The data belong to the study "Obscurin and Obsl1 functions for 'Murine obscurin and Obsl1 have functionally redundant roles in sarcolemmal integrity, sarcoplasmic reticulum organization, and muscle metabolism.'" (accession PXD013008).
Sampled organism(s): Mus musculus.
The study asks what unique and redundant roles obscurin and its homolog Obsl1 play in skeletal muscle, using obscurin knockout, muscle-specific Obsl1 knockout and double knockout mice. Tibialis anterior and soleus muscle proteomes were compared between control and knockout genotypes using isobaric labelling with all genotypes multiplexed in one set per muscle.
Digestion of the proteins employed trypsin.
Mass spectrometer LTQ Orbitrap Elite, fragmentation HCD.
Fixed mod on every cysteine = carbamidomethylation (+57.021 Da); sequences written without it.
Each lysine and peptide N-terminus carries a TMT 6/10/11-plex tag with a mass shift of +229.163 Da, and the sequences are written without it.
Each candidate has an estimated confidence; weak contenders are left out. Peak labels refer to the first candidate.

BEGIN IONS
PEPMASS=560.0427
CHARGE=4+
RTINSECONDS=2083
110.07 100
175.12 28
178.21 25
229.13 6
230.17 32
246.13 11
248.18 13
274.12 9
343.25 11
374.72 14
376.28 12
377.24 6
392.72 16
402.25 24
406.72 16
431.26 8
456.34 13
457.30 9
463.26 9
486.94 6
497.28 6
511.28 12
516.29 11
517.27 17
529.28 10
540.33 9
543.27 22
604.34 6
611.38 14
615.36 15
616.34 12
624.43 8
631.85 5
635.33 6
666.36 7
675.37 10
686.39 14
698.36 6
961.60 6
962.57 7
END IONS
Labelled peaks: 110.07 (immonium H); 230.17 (whole tag); 175.12 (y1+); 402.25 (y4+); 543.27 (b7++); 517.27 (y5+); 406.72 (b5++); 611.38 (b4-CH4SO+); 616.34 (y6+); 246.13 (LC-CO internal); 343.25 (b1+); 675.37 (b4+); 274.12 (LC internal); 463.26 (b6++); 457.30 (b2+); 540.33 (b3-CH4SO+); 229.13 (y2-NH3+); 604.34 (b3+); 698.36 (b11-H2O++); 635.33 (b9++)
Top hit: INM[Oxidation]AHLCIAGSHAVN[Deamidated]GVAR [35%]
Measured neutral mass: 2236.142 Da